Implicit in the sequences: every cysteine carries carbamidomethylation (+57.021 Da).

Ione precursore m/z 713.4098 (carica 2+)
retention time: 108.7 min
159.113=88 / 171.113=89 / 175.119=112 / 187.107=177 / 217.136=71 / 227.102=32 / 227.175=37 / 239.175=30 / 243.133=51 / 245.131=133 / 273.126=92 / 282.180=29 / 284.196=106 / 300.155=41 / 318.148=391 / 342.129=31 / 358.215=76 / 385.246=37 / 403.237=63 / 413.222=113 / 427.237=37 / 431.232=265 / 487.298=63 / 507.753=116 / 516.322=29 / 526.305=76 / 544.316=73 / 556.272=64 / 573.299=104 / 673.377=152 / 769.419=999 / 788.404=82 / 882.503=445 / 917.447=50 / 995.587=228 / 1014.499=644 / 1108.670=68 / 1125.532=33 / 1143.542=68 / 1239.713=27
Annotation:
y(1) 175.119
y(5) 573.299
y(7) 769.419
y(8) 882.503
y(9) 995.587
y(10) 1108.670
y(11) 1239.713
b(2) 187.107
b(3) 318.148
b(4) 431.232
b(5) 544.316
y(5)-NH3 556.272
b(4)-H2O 413.222
b(5)-H2O 526.305
a(2) 159.113
a(4) 403.237
a(5) 516.322
ML-CO internal 217.136
LI internal 227.175
ML internal 245.131
MLI internal 358.215
Plausible peptides:
#1 SVMLILPVPATER (prob. 0.95)
Theoretical neutral mass: 1424.8061 Da | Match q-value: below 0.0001 | Species: Ruegeria pomeroyi | Stretches of unproven order: S1-V2, P7-V8, P9-E12
Probable second peptide in the scan: LGLEPEDWAQLR (2+, m/z 713.87): b(2) 171.113, b(3) 284.196, y(4) 487.298, y(5) 673.377, y(6) 788.404, y(7) 917.447, y(8) 1014.499, y(9) 1143.542

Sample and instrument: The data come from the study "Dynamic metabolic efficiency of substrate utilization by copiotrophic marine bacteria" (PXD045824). The study covers Alteromonas macleodii and Ruegeria pomeroyi DSS-3. Conditions of this sample: strain: DSS-3; material: cells; medium: acetate. The digest was prepared with trypsin. The instrument was Orbitrap Fusion.